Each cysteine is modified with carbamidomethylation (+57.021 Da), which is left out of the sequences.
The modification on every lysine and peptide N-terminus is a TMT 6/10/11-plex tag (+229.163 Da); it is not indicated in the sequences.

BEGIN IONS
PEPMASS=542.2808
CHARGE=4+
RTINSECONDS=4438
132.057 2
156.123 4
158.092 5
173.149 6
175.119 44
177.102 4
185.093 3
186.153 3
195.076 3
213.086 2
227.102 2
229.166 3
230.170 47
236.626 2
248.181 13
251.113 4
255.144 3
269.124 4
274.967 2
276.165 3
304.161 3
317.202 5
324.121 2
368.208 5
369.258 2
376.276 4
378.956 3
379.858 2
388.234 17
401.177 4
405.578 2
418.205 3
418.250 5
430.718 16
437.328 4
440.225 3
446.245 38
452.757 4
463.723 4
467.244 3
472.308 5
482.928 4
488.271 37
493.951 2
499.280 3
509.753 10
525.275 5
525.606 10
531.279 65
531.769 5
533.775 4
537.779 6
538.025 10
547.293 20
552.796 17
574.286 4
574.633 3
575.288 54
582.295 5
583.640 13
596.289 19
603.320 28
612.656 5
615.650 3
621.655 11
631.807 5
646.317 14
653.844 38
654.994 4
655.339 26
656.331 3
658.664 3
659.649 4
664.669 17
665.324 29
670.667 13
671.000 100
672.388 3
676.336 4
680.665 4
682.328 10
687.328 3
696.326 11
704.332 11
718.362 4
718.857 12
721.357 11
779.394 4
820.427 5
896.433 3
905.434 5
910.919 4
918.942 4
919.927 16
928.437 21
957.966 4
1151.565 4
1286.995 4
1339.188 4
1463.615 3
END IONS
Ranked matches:
1. SEEERTTEAEKNER (confidence 99%)
PTMs: only the fixed ones
Calculated monoisotopic mass: 2165.0966 Da
Error: -1.2 ppm
Source protein: Moesin (MSN, P26038)
Residues: 504-517
Annotated peaks: y11^3 at 531.28; b3 at 575.29; cleaved tag at 230.17; y1 at 175.12; b2 at 446.25; y9^2 at 653.84; y6^2 at 488.27; y8^2 at 603.32; a3 at 547.29; b8^2 at 596.29; y4^2 at 388.23; y7^2 at 552.80; b13^3 at 664.67; b5^2 at 430.72; b11^3 at 583.64; b4 at 704.33; b10^2 at 696.33; b12^3 at 621.66; p-17^4 at 538.03; p-18^4 at 537.78; a2 at 418.25; b9^2 at 631.81; b1 at 317.20; y1-17 at 158.09; int KN at 472.31; b7^2 at 531.77; y5^2 at 452.76; a4 at 676.34; y3-17 at 401.18; b10-18^2 at 687.33; y2 at 304.16; int AEKN at 672.39; y3 at 418.21

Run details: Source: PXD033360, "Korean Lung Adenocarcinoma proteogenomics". Sample from Homo sapiens. Experimental condition: material: lung tissue; clinical group: never-smoker lung adenocarcinoma without EGFR or ALK alteration; extract: tryptic peptides, high-pH reversed-phase fraction, global proteome; fraction: 21. Digestion: trypsin. Spectra from Q Exactive, fragmentation method HCD.